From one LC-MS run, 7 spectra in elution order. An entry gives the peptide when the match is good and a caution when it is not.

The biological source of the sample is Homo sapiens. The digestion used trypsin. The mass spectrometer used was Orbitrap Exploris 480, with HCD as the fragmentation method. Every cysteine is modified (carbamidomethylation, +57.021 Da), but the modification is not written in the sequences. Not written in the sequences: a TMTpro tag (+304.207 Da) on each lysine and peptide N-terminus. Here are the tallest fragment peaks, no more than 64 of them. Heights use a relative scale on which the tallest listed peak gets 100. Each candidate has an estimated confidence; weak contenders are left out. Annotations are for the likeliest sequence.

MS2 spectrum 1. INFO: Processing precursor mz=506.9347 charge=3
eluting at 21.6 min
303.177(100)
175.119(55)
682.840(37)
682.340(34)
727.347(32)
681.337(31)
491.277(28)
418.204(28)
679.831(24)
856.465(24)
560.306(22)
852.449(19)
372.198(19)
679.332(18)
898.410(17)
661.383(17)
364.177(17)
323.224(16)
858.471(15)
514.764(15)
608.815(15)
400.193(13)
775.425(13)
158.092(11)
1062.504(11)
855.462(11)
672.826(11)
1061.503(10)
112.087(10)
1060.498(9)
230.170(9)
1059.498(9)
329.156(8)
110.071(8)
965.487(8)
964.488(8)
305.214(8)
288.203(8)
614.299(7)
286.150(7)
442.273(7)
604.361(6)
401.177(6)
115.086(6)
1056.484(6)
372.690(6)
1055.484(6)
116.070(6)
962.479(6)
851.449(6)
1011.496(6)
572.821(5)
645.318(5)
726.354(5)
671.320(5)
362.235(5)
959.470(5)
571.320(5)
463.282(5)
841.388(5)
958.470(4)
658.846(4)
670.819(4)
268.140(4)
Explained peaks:
175.119  y1
303.177  y3
418.204  y4
372.690  y7 2+
514.764  y10 2+
362.235  b1
491.277  b2
604.361  b3
661.383  b4
775.425  b5
608.815  b9 2+
158.092  y1-NH3
286.150  y3-NH3
400.193  y4-H2O
401.177  y4-NH3
614.299  y6-NH3
727.347  y7-NH3
364.177  y7-NH3 2+
841.388  y8-NH3
898.410  y9-NH3
1011.496  y10-NH3
463.282  a2
329.156  int(GRD)
112.087  imm R-NH3
305.214  whole tag
Peptide matches:
  GEIGNP[Oxidation]GRDGAR | 0.75
  something else | 0.25

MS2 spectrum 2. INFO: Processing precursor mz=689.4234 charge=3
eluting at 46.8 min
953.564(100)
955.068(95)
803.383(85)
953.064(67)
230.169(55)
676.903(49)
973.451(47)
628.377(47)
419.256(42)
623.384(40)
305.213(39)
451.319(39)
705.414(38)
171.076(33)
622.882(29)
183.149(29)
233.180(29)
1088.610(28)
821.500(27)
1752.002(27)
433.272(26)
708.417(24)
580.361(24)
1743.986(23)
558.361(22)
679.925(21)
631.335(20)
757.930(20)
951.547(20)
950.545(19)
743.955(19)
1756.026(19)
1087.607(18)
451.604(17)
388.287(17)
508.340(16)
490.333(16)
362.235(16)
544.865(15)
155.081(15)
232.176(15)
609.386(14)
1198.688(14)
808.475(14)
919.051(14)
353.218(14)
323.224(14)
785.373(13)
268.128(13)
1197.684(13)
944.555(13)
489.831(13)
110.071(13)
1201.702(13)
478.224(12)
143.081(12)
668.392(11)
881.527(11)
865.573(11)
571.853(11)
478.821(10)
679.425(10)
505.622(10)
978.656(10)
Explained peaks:
451.319  y1
580.361  y2
708.417  y3
821.500  y4
950.545  y5
1087.607  y6
433.272  b1
865.573  b2
978.656  b3
489.831  b3 2+
558.361  b4 2+
622.882  b5 2+
679.425  b6 2+
110.071  imm H
305.213  whole tag
490.333  b3 2+ 13C
623.384  b5 2+ 13C
679.925  b6 2+ 13C
951.547  y5 13C
1088.610  y6 13C
Peptide matches:
  QKLHELQEK at M+1 | 0.99

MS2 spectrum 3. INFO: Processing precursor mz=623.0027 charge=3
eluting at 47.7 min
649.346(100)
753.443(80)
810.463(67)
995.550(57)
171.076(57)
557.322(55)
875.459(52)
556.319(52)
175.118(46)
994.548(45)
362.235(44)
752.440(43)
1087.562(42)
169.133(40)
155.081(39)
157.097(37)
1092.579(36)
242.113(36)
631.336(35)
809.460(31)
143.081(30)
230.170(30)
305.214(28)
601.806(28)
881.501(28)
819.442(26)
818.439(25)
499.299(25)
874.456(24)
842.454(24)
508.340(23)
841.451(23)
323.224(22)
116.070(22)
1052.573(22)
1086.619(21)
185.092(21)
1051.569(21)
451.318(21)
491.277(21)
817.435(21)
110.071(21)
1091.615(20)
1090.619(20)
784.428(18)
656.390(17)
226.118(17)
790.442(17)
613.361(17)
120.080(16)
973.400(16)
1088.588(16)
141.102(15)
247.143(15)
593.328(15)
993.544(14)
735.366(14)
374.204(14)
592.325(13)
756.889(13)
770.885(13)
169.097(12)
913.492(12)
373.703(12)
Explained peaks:
175.118  y1
499.299  y5
556.319  y6
752.440  y8
809.460  y9
993.544  y11
362.235  b1
491.277  b2
592.325  b3
649.346  b4
817.435  b6
874.456  b7
631.336  b4-H2O
226.118  int(GPA)
242.113  int(AGP[Oxidation])
305.214  whole tag
Peptide matches:
  GETGPAGP[Oxidation]AGPVGPVGAR | 0.75
  something else | 0.25

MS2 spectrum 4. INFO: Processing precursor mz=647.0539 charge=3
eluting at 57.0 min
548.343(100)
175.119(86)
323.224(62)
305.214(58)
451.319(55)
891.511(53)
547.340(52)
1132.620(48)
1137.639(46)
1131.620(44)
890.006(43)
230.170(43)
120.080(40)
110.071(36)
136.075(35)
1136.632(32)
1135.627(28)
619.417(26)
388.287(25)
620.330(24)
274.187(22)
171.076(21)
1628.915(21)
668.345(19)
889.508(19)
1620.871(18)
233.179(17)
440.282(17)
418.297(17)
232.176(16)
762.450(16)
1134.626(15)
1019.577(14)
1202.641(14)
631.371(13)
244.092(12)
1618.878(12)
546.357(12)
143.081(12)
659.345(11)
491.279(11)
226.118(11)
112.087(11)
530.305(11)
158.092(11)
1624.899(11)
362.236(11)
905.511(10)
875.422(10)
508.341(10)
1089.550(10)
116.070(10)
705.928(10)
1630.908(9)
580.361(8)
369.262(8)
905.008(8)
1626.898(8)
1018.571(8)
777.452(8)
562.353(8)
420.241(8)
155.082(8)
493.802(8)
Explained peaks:
175.119  y1
530.305  y4
659.345  y5
875.422  y7
1089.550  y9
1202.641  y10
369.262  b1 2+
762.450  b8 2+
158.092  y1-NH3
112.087  imm R-NH3
305.214  whole tag
Peptide matches:
  KLTISEQ[Deamidated]NIQR | 0.70
  KLTISEQN[Deamidated]IQR | 0.10
  something else | 0.20

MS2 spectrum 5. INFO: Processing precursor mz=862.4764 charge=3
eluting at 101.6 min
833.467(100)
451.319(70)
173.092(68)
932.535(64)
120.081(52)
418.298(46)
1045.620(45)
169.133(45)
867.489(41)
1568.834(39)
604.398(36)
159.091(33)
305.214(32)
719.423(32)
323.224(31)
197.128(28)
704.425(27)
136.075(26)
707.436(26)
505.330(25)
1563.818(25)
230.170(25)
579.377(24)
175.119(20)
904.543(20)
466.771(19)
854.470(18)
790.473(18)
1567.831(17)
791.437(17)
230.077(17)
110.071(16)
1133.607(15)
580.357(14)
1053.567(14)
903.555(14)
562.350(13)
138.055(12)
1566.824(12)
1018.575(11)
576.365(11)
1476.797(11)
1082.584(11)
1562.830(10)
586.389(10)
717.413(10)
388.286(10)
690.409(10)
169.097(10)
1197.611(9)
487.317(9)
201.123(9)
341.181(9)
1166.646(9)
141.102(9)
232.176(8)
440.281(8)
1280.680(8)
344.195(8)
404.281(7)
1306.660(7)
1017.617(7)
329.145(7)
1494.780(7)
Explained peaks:
451.319  y1
579.377  y2
707.436  y3
854.470  y4
1082.584  y6
1197.611  y7
418.298  b1
505.330  b2
604.398  b3
719.423  b4
833.467  b5
932.535  b6
1045.620  b7
562.350  y2-NH3
690.409  y3-NH3
790.473  y4-CH4SO
903.555  y5-CH4SO
1133.607  y7-CH4SO
1280.680  y8-CH4SO
1476.797  y10-CH4SO
487.317  b2-H2O
586.389  b3-H2O
904.543  a6
1017.617  a7
169.133  int(PV-CO)
197.128  int(PV)
230.077  int(N[Deamidated]N)
329.145  int(VN[Deamidated]N)
344.195  int(PVF)
120.081  imm F
305.214  whole tag
Peptide matches:
  ISVN[Deamidated]NVLPVFDN[Deamidated]LM[Oxidation]QQK | 0.95

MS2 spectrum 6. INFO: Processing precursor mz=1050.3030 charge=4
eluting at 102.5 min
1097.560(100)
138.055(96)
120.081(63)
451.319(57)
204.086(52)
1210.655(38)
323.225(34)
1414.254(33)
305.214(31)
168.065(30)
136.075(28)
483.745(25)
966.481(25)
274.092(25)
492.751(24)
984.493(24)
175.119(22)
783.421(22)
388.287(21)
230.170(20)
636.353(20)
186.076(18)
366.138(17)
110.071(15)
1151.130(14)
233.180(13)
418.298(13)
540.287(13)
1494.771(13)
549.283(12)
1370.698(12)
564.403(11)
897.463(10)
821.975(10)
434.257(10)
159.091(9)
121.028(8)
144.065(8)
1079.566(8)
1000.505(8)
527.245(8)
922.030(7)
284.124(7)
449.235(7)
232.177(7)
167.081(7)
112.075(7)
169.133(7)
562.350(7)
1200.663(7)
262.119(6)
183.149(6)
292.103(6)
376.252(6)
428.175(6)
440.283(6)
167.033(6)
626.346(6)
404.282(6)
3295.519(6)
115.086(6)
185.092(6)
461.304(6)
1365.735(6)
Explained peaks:
175.119  y1
1000.505  y9
549.283  y10 2+
821.975  y12 2+
922.030  y14 2+
1151.130  y18 2+
1200.663  y19 2+
1365.735  y23 2+
1414.254  y24 2+
434.257  b1
636.353  b3
783.421  b4
897.463  b5
984.493  b6
1210.655  b8
1370.698  b9
966.481  b6-H2O
1079.566  b7-H2O
428.175  int(PSGGE)
527.245  int(PSGGEV)
120.081  imm F
305.214  whole tag
Peptide matches:
  ETTFNSLLCPSGGEVSEELSLKLPPNVVEESAR at M+1 | 0.99

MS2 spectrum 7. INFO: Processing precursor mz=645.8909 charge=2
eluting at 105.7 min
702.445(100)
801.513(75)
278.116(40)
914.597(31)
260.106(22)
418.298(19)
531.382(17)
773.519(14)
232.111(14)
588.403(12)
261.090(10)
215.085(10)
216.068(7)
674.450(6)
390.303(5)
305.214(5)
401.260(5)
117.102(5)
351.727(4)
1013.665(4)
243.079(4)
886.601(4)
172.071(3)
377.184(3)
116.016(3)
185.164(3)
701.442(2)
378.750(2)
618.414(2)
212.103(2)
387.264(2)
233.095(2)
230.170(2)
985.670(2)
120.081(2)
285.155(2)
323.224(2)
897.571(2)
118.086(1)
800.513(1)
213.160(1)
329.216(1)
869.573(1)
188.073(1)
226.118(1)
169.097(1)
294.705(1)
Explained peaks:
118.086  y1
278.116  y2
377.184  y3
418.298  b1
531.382  b2
588.403  b3
702.445  b4
801.513  b5
914.597  b6
1013.665  b7
260.106  y2-H2O
897.571  b6-NH3
390.303  a1
674.450  a4
773.519  a5
886.601  a6
985.670  a7
172.071  int(GN)
185.164  int(VL-CO)
213.160  int(VL)
285.155  int(LGN)
305.214  whole tag
Peptide matches:
  LLGNVLVCV | 0.99